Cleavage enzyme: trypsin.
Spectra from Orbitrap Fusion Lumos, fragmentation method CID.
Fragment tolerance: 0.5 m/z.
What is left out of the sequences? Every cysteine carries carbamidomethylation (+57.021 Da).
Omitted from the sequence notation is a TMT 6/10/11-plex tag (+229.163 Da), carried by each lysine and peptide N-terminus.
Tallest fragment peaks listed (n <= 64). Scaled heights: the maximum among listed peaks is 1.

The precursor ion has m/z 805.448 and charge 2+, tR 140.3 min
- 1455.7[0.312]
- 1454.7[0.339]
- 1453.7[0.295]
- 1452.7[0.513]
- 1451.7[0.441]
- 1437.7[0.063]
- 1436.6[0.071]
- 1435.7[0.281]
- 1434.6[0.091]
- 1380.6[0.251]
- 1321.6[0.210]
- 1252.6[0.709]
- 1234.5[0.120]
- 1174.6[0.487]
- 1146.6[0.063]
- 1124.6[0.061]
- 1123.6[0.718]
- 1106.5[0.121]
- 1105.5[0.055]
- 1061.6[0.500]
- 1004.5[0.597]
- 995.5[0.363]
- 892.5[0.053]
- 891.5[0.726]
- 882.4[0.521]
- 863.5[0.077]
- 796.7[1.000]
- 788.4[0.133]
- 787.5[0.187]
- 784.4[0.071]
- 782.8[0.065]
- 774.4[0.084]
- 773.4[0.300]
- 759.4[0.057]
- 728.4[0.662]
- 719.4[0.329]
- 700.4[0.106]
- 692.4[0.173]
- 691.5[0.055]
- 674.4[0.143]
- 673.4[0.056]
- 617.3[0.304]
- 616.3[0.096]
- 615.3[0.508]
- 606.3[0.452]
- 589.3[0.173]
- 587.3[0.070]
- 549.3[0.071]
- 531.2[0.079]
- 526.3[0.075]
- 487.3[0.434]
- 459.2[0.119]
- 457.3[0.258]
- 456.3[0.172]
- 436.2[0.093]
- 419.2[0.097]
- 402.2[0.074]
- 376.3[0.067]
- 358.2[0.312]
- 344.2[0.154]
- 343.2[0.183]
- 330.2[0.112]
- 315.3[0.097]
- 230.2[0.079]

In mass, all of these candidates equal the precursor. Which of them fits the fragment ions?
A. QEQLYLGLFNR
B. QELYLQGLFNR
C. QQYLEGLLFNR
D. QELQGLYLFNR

A, that is, QEQLYLGLFNR. Matched b and y ions per candidate: 18 for A, 12 for B, 11 for C and 12 for D.

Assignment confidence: 0.99
Interpreted peaks: 796.7 [precursor-H2O^2], 891.5 [b5], 1123.6 [y9], 1252.6 [y10], 728.4 [b4], 1004.5 [b6], 882.4 [y7], 615.3 [b3], 1061.6 [b7], 1174.6 [b8], 606.3 [y5], 487.3 [b2], 995.5 [y8], 719.4 [y6], 358.2 [b1], 1435.7 [b10], 1321.6 [b9], 589.3 [y5-NH3], 1106.5 [y9-NH3], 1234.5 [y10-H2O], 459.2 [a2], 330.2 [a1], 700.4 [a4], 419.2 [y3-NH3], 616.3 [b3 iso1], 436.2 [y3], 531.2 [y4-H2O], 863.5 [a5], 1436.6 [b10 iso1], 549.3 [y4], 587.3 [a3], 1146.6 [a8], 1124.6 [y9 iso1], 1105.5 [y9-H2O], 892.5 [b5 iso1]